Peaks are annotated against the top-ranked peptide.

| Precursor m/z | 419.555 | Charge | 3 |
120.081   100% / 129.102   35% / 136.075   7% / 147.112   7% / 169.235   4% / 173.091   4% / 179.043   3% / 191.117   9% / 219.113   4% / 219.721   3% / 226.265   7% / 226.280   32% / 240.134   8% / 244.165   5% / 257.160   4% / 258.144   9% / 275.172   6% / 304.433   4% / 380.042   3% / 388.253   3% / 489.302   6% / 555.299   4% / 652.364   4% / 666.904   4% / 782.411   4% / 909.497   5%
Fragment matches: {"147.112": "y1", "275.172": "y2", "388.253": "y3", "489.302": "y4", "652.364": "y5", "909.497": "y7", "555.299": "y9(2+)", "219.113": "b2", "129.102": "y1-H2O", "257.160": "y2-H2O", "258.144": "y2-NH3", "191.117": "a2", "120.081": "immonium F", "136.075": "immonium Y"}
Best match: FAEKEYTIQK [99%]
Elemental formula: C58H89N13O18
Calculated monoisotopic mass: 1255.6449 Da
Intensity explained: 72%
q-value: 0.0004
Taxon: Chlamydomonas reinhardtii
Measured neutral mass: 1255.643 Da

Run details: Organisms in this study: Synechocystis sp. PCC 6803 and Chlamydomonas reinhardtii. Recorded for this sample: extract: co-immunoprecipitation eluate, in-gel trypsin digest. The protease here was trypsin. The spectra were recorded with HCD fragmentation.